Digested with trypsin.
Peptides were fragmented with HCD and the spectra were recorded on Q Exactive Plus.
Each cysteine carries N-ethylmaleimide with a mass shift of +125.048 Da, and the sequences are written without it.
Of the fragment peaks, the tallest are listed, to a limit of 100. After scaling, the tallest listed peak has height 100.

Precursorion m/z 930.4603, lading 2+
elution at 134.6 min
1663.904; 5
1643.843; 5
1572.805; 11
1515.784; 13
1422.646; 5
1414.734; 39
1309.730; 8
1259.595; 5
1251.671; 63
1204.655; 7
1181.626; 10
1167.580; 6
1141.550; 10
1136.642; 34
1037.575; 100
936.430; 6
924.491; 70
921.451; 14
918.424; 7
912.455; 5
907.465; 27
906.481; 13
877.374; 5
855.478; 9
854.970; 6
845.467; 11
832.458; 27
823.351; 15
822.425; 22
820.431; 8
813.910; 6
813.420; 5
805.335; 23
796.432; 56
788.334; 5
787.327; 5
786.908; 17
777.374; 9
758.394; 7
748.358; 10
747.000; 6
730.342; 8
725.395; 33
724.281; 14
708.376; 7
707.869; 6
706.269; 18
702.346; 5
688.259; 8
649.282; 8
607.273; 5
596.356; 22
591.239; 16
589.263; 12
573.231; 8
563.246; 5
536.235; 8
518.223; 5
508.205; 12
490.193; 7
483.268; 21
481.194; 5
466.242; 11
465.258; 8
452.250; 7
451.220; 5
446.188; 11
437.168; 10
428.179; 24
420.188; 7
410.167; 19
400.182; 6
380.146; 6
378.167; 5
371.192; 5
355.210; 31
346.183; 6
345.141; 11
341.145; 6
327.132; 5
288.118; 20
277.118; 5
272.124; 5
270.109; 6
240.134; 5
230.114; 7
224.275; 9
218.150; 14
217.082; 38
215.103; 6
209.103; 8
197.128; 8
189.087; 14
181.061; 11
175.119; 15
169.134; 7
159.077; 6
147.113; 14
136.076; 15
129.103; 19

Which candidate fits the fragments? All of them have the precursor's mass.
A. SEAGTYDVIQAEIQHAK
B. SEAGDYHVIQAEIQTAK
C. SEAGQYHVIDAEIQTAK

Answer A: SEAGTYDVIQAEIQHAK. Matched b and y ions per candidate: 26 for A, 11 for B and 11 for C.

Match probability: 99%
Assignments: 129.10 (y1-18); 136.08 (imm(Y)); 147.11 (y1); 159.08 (internal GT); 189.09 (a2); 209.10 (internal HA); 215.10 (internal DV); 217.08 (b2); 218.15 (y2); 230.11 (internal AGT); 270.11 (b3-18); 288.12 (b3); 327.13 (b4-18); 345.14 (b4); 355.21 (y3); 371.19 (internal EIQ); 378.17 (internal YDV); 380.15 (internal TYD); 428.18 (b5-18); 437.17 (internal GTYD); 446.19 (b5); 465.26 (y4-18); 466.24 (y4-17); 483.27 (y4); 591.24 (b6-18); 596.36 (y5); 706.27 (b7-18); 707.87 (y12(2+)); 708.38 (y12(2+) isotope); 724.28 (b7); 725.40 (y6); 758.39 (y13(2+)); 786.91 (y14(2+)); 796.43 (y7); 805.34 (b8-18); 813.42 (y15-18(2+)); 813.91 (y15-17(2+)); 822.43 (y15(2+)); 823.35 (b8); 906.48 (y8-18); 907.47 (y8-17); 918.42 (b9-18); 921.45 (parent-18(2+)); 924.49 (y8); 936.43 (b9); 1037.58 (y9); 1136.64 (y10); 1251.67 (y11); 1414.73 (y12); 1515.78 (y13); 1572.81 (y14); 1643.84 (y15)